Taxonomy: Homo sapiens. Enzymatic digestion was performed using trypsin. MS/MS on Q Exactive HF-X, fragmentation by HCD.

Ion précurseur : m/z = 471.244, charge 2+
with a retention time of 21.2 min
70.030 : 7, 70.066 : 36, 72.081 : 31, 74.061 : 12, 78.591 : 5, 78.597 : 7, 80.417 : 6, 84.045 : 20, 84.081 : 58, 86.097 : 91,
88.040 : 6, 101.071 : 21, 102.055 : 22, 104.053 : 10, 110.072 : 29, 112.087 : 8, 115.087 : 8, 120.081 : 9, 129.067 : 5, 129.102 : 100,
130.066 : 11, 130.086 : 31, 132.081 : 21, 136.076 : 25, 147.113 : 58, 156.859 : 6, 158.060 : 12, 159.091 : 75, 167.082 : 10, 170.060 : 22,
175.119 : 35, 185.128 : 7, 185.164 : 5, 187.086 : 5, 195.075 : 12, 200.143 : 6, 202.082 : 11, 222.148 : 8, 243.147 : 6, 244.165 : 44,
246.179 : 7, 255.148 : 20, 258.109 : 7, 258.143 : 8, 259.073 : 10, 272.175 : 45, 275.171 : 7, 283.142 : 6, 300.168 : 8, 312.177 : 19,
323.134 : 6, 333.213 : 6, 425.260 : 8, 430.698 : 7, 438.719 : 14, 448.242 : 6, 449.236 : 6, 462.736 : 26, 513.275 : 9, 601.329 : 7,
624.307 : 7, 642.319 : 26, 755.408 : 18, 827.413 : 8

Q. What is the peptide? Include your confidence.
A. WLETHQK
Probability: 99%

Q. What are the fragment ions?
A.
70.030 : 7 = ?, 70.066 : 36 = ?, 72.081 : 31 = ?, 74.061 : 12 = Imm-T, 78.591 : 5 = ?, 78.597 : 7 = ?, 80.417 : 6 = ?, 84.045 : 20 = Imm-E-18, 84.081 : 58 = Imm-K-17, 86.097 : 91 = Imm-L/I,
88.040 : 6 = ?, 101.071 : 21 = Imm-Q, 102.055 : 22 = Imm-E, 104.053 : 10 = ?, 110.072 : 29 = Imm-H, 112.087 : 8 = ?, 115.087 : 8 = ?, 120.081 : 9 = ?, 129.067 : 5 = ?, 129.102 : 100 = y1-18,
130.066 : 11 = ?, 130.086 : 31 = y1-17, 132.081 : 21 = ?, 136.076 : 25 = ?, 147.113 : 58 = y1, 156.859 : 6 = ?, 158.060 : 12 = ?, 159.091 : 75 = Imm-W, 167.082 : 10 = ?, 170.060 : 22 = ?,
175.119 : 35 = ?, 185.128 : 7 = ?, 185.164 : 5 = ?, 187.086 : 5 = ?, 195.075 : 12 = ?, 200.143 : 6 = ?, 202.082 : 11 = ?, 222.148 : 8 = ?, 243.147 : 6 = ?, 244.165 : 44 = ?,
246.179 : 7 = ?, 255.148 : 20 = ?, 258.109 : 7 = ?, 258.143 : 8 = y2-17, 259.073 : 10 = ?, 272.175 : 45 = a2, 275.171 : 7 = y2, 283.142 : 6 = ?, 300.168 : 8 = b2, 312.177 : 19 = ?,
323.134 : 6 = ?, 333.213 : 6 = ?, 425.260 : 8 = ?, 430.698 : 7 = ?, 438.719 : 14 = ?, 448.242 : 6 = ?, 449.236 : 6 = ?, 462.736 : 26 = precursor-17^2, 513.275 : 9 = y4, 601.329 : 7 = ?,
624.307 : 7 = y5-18, 642.319 : 26 = y5, 755.408 : 18 = y6, 827.413 : 8 = ?

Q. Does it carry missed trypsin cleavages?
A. No site was missed.

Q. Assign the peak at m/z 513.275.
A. The peak at m/z 513.275 comes from y4, that is, the last 4 residues (THQK), charge 1+.

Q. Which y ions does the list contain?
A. y1, y2, y4, y5 and y6.

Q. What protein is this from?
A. WD repeat, SAM and U-box domain-containing protein 1 (WDSUB1, Q8N9V3), residues 470 to 476.